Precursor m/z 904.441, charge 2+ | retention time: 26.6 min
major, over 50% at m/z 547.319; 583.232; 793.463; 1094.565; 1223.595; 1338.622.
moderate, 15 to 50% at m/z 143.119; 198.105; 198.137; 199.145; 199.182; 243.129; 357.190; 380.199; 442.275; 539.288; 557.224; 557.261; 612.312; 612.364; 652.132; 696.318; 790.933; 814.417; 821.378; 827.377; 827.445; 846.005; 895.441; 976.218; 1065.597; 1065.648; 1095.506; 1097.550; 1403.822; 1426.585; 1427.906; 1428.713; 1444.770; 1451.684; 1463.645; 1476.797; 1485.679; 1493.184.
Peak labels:
y5 547.319
y7 +FV 793.463
y10 +GDE 1094.565
y11 +E 1223.595
y12 +D 1338.622
y13 +L 1451.684
b14 1463.645
b7-H2O 696.318
precursor-H2O++ 895.441
Best hit: GGIELDEGDEFVTTAVR - 90%
Formula: C77H122N20O30; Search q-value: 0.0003; Residues whose order the peaks leave open: G1-E4, G8-E10, F11-V12, A15-R17

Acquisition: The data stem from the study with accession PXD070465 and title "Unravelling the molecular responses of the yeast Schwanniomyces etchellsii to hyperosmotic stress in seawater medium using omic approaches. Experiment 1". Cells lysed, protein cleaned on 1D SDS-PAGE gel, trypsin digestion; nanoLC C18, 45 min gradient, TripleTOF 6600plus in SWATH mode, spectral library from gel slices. The sample: organism: Schwanniomyces etchellsii; strain: CECT 11406; material: yeast cells. Enzymatic digestion was performed using trypsin. Acquired on TripleTOF 6600+.